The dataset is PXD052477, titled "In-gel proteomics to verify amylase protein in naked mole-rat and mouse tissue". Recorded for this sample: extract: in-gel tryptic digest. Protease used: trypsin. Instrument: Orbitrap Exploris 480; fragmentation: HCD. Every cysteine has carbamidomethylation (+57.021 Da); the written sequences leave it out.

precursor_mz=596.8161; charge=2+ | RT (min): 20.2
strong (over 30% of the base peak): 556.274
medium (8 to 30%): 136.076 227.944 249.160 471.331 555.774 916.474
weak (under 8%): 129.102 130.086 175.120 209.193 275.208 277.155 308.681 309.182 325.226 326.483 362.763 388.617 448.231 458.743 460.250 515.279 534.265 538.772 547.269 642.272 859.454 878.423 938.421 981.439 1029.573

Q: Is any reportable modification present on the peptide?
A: None.

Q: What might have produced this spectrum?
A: YLGGTDDPVKK [0.99]

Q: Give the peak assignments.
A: y2 at 275.208 | y4 at 471.331 | y8 at 859.454 | y9 at 916.474 | y9++ at 458.743 | y10 at 1029.573 | y10++ at 515.279 | b2 at 277.155 | y1-H2O at 129.102 | y1-NH3 at 130.086 | a2 at 249.160 | internal-PVK at 325.226 | Imm-Y at 136.076

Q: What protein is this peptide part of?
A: Carboxylic ester hydrolase (GW7_01635, G5AMH8, Heterocephalus glaber), residues 418 to 428; the same sequence is also encoded elsewhere (other genes: 4).

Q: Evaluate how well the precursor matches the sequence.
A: Calc. m/z 596.8141, error +3.4 ppm.

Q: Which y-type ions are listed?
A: y2, y4, y8, y9 and y10.

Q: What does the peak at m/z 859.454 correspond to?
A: The signal at m/z 859.454 is annotated y8: the last 8 residues (GTDDPVKK), charge 1+.